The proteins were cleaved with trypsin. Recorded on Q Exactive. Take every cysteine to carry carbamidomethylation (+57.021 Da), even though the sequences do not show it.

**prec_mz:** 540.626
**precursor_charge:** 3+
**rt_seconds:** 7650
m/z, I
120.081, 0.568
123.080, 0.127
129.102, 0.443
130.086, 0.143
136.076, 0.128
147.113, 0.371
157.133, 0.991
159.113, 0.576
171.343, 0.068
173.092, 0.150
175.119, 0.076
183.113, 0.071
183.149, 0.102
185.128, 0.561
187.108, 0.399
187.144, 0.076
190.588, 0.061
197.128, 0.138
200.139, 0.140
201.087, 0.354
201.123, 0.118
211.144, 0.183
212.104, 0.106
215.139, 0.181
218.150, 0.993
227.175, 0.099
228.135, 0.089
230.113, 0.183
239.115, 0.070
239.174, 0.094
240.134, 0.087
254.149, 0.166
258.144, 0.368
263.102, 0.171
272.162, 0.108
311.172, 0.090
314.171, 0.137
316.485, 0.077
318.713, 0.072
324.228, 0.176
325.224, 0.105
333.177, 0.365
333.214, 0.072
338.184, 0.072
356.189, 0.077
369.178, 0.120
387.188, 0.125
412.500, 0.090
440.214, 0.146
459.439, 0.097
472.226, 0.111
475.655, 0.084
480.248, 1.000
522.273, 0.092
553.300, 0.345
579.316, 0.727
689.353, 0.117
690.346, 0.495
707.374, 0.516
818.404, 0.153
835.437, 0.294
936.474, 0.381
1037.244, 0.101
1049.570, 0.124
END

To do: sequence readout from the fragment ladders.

Precursor at m/z 540.626 and 3+, hence neutral mass 1618.856 Da.

Here is the y series, read from the C-terminus and starting from water plus a proton (19.018):
y1 147.113: +128.095 = K
y2 218.150: +71.037 = A
y3 333.177: +115.027 = D
y4 480.248: +147.071 = F
y5 579.316: +99.068 = V
y6 707.374: +128.058 = Q
y7 835.437: +128.063 = Q
y8 936.474: +101.037 = T
y9 1049.570: +113.096 = L/I
From the end of the y ladder to the whole peptide (MH+): 570.29 = an open gap

The b ions, taken from the N-terminus, build up from a proton (1.007):
b2 185.128: +184.121 = a gap that may be A + L/I (this step gives no order)
b3 272.162: +87.034 = S

Joining the ladders at b 272.162 and y 1049.570: 299.14 = an open gap

What the steps support is <184.121>S<299.14>LTQQVFDAK; they leave the rest open. Any L could be I.

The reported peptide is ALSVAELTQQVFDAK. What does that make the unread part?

AL weighs 184.121, for the gap of 184.121.
VAE weighs 299.148, for the gap of 299.14.
Calculated mass 1618.857 Da; observed 1618.856 Da.

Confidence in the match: 99%
Marked peaks: 120.081 is imm F, 129.102 is y1-H2O, 130.086 is y1-NH3, 147.113 is y1, 157.133 is a2, 159.113 is SV-CO internal, 173.092 is AE-CO internal, 185.128 is b2, 187.108 is SV internal, 187.144 is LT-CO internal, 197.128 is LT-H2O internal, 200.139 is y2-H2O, 201.087 is AE internal, 201.123 is y2-NH3, 212.104 is TQ-H2O internal, 215.139 is LT internal, 218.150 is y2, 228.135 is QV internal, 230.113 is TQ internal, 240.134 is SVA-H2O internal, 254.149 is b3-H2O, 258.144 is SVA internal, 263.102 is FD internal, 272.162 is b3, 314.171 is AEL internal, 333.177 is y3, 387.188 is SVAE internal, 480.248 is y4, 553.300 is b6-H2O, 579.316 is y5, 689.353 is y6-H2O, 690.346 is y6-NH3, 707.374 is y6, 818.404 is y7-NH3, 835.437 is y7, 936.474 is y8, 1049.570 is y9